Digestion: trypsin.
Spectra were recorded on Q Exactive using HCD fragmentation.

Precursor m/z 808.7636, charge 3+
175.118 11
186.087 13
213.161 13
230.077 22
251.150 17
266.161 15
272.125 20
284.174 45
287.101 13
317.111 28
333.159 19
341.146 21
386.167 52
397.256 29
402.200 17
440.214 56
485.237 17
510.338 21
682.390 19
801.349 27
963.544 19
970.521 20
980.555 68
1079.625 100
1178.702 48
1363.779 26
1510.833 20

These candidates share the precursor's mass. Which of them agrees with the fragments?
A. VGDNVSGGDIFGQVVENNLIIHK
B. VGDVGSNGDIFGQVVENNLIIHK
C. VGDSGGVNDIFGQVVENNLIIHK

Option A.

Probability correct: 0.99
Ions assigned:
186.087: GQ internal
230.077: DN internal
251.150: IH internal
266.161: y2-H2O
272.125: b3
284.174: y2
287.101: GDN internal
317.111: SGGD internal
333.159: FGQ internal
386.167: b4
397.256: y3
485.237: b5
510.338: y4
682.390: y12²⁺
801.349: b9
963.544: y8-NH3
970.521: y18²⁺
980.555: y8
1079.625: y9
1178.702: y10
1363.779: y12
1510.833: y13